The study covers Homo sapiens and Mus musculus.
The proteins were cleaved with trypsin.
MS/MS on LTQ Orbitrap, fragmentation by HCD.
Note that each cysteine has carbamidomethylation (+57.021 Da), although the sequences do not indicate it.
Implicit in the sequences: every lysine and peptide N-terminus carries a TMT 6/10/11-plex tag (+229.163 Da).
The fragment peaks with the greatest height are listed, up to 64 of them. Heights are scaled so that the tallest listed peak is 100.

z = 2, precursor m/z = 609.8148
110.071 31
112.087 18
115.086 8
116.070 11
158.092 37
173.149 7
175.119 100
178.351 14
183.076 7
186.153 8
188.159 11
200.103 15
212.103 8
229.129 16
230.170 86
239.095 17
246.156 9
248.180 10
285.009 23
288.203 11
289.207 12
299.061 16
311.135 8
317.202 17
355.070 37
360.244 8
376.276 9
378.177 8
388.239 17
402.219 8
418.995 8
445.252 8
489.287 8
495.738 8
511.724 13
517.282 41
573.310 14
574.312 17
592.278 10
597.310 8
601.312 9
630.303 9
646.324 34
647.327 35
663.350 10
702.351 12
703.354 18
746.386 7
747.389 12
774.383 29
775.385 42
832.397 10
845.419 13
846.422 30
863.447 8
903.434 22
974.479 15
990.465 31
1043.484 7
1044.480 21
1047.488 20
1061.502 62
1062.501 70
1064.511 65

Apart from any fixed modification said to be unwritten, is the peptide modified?
No, there is none to report.

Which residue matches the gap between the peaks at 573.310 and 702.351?
Gap 129.041: glutamate (E), residue mass 129.043.

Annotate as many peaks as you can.
175.119 y1, 230.170 intact tag, 517.282 b3, 158.092 y1-NH3, 646.324 b4, 774.383 b5, 112.087 Imm-R-NH3, 317.202 b1, 388.239 b2, 229.129 y2-NH3, 573.310 y5, 845.419 b6, 289.207 a1, 702.351 y6, 246.156 y2, 489.287 a3, 445.252 y4, 360.244 a2, 746.386 a5

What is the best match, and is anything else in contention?
1. SAEEQAQAR (near certain, 99%)

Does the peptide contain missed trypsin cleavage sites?
Missed cleavages: none.